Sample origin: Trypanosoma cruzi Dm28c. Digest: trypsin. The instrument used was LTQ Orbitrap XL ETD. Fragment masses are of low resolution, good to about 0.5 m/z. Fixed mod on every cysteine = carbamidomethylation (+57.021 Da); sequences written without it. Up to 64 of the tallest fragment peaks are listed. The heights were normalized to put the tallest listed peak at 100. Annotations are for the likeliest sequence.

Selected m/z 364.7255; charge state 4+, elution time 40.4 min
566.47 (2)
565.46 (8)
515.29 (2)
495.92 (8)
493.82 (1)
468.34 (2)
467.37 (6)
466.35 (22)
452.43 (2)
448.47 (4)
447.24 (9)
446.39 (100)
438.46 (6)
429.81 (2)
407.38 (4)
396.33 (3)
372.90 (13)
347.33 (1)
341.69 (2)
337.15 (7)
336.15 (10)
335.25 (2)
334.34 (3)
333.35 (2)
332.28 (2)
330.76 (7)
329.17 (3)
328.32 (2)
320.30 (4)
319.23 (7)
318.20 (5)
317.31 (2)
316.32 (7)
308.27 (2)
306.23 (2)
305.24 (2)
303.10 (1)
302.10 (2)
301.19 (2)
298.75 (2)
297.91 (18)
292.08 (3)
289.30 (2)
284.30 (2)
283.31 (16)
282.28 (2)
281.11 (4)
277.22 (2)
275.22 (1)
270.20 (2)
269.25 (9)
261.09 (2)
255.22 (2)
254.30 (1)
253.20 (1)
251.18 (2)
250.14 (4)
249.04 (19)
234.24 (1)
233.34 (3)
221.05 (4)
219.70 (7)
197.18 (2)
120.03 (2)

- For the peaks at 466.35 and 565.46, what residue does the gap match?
  Delta = 99.11; match: valine (V) (residue mass 99.07).

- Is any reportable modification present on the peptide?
  No modification to report.

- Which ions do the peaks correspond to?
  y6²⁺ at 372.90, y6³⁺ at 249.04, y7²⁺ at 446.39, y7³⁺ at 297.91, y8²⁺ at 495.92, b4 at 466.35, b5 at 565.46, b5²⁺ at 283.31, b4 isotope at 467.37, b5 isotope at 566.47

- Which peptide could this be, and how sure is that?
  IRPVVFINKVDR
Chance of being right: 0.98
Not ruled out: none close